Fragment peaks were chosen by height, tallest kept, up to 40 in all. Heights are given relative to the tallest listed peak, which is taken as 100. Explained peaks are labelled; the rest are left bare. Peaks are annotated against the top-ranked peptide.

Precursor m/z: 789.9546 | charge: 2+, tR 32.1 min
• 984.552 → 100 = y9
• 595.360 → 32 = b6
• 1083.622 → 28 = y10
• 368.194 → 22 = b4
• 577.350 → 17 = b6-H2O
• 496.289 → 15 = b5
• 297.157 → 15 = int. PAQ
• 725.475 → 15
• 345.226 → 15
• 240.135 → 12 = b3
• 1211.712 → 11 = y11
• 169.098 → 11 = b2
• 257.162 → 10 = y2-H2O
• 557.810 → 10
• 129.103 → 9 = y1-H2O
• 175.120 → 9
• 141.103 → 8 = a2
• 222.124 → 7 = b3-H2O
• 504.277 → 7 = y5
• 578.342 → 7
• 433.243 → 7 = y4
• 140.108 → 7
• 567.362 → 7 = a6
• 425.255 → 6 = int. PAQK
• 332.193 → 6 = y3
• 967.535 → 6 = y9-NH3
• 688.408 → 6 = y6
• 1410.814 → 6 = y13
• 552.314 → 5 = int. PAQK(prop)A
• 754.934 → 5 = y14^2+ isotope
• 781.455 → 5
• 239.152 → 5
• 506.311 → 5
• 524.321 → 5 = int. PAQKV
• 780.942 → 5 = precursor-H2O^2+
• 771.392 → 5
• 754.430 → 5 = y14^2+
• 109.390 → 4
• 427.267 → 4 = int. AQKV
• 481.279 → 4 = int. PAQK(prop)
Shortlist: {"APAQKVPAQK(prop)ATGQK": "highly likely"}
Mods: propionylation on K10
Formula: C69H119N21O21
Monoisotopic mass: 1577.8889 Da
Precursor mass error: +3.6 ppm
Intensity explained: 81%
Bonds covered: 10 of 14
Source protein: Large ribosomal subunit protein eL14 (RPL14, P50914)
Taxon: Homo sapiens
Order taken from the database: P7-Q9, G13-K15

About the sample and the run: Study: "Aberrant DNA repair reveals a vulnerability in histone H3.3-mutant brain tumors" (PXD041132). This sample is of Homo sapiens origin. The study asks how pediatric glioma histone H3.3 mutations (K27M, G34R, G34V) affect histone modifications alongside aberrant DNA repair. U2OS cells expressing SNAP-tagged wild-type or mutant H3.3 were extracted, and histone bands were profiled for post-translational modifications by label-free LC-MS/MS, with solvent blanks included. Recorded for this sample: strain: U2OS; material: cells (histone gel bands from total extract). The protease used was trypsin. How were the spectra acquired? On Q Exactive HF, using HCD.